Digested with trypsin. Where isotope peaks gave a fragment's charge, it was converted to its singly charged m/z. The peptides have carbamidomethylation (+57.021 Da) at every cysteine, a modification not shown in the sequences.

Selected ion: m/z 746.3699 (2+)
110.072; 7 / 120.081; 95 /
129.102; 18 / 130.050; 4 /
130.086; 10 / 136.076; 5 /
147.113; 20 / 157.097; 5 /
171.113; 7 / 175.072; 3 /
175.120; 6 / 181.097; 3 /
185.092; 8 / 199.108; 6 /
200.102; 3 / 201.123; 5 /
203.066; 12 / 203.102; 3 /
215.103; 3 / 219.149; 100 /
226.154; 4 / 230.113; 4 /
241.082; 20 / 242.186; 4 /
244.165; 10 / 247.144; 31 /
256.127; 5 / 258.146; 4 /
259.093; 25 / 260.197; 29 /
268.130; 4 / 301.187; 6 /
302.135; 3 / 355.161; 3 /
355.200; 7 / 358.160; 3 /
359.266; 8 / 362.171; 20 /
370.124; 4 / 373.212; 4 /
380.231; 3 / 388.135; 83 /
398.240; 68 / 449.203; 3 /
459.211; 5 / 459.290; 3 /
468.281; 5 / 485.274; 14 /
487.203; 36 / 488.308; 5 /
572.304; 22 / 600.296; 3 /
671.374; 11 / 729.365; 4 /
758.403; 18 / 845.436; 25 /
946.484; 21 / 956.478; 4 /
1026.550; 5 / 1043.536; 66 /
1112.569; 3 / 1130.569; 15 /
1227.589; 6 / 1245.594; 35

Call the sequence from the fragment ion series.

Since the precursor at m/z 746.3699 has charge 2+, its neutral mass is 1490.725 Da.

y fragments, read from the C-terminus, starting with one water and one proton (19.018):
y1 147.113: +128.095 = K
y2 244.165: +97.052 = P
y3 301.187: +57.022 = G
y4 398.240: +97.053 = P
y5 485.274: +87.034 = S
y6 572.304: +87.030 = S
y7 671.374: +99.070 = V
y8 758.403: +87.029 = S
y9 845.436: +87.033 = S
y10 946.484: +101.048 = T
y11 1043.536: +97.052 = P
y12 1130.569: +87.033 = S
y13 1245.594: +115.025 = D
Gap from the last y ion to MH+: 246.14 = perhaps F + V (order unknown)

b ladder, read from the N-terminal end, beginning with a proton (1.007):
b2 247.144: +246.137 = perhaps F + V (order unknown)
b3 362.171: +115.027 = D
b4 449.203: +87.032 = S

Combined: [246.137]DSPTSSVSSPGPK. These steps give only the mass of each gap.

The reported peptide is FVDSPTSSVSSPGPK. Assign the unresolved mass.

246.137 = FV (calculated 246.137)
Peptide mass: 1490.725 Da (calculated).

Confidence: almost certain
Assigned peaks: imm. F (120.08), y1-H2O (129.10), y1-NH3 (130.09), y1 (147.11), internal SP-CO (157.10), internal PT-CO (171.11), internal SS (175.07), internal PT-H2O (181.10), internal SP (185.09), internal PT (199.11), internal DS (203.07), internal VD (215.10), a2 (219.15), y2-H2O (226.15), y2 (244.17), b2 (247.14), y3 (301.19), internal VDS (302.14), b3 (362.17), y4-H2O (380.23), y4 (398.24), b4 (449.20), y5 (485.27), y6 (572.30), y7 (671.37), y8 (758.40), y9 (845.44), y10 (946.48), y11 (1043.54), y12 (1130.57), y13-H2O (1227.59), y13 (1245.59)